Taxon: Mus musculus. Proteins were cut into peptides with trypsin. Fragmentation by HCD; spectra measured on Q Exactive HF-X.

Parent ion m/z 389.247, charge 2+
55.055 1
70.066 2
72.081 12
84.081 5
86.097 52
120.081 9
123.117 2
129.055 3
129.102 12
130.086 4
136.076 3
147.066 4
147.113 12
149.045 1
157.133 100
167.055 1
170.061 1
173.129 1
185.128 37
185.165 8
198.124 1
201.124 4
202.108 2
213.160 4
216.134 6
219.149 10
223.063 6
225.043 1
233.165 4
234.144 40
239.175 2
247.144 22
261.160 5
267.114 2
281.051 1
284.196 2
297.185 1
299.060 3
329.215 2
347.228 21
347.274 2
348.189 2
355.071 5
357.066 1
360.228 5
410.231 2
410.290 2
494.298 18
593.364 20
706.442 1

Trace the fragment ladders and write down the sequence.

With m/z 389.247 and charge 2+, the precursor has a neutral mass of 776.479 Da.

The y ions, taken from the C-terminus, build up from water plus a proton (19.018):
y1 147.113: +128.095 = K
y2 234.144: +87.031 = S
y3 347.228: +113.084 = L/I
y4 494.298: +147.070 = F
y5 593.364: +99.066 = V
y6 706.442: +113.078 = L/I
Interval from the last y ion to the full peptide (MH+): 71.04 = A

b series from the N-terminal end, starting value H+ (1.007):
b2 185.128: +184.121 = perhaps A + L/I (order unknown)
b3 284.196: +99.068 = V

Result: ALVFLSK, 776.480 Da (calculated). These steps cannot tell L from I.

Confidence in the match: very high, 99%
Fragment ions:
72.081,V immonium
84.081,K-NH3 immonium
86.097,L/I immonium
120.081,F immonium
129.102,y1-H2O
130.086,y1-NH3
147.113,y1
157.133,a2
173.129,internal LS-CO
185.128,b2
185.165,internal LV-CO
201.124,internal LS
213.160,internal LV
216.134,y2-H2O
219.149,internal VF-CO
233.165,internal FL-CO
234.144,y2
247.144,internal VF
261.160,internal FL
284.196,b3
297.185,y5^2
329.215,y3-H2O
347.228,y3
348.189,internal FLS
360.228,internal LVF
494.298,y4
593.364,y5
706.442,y6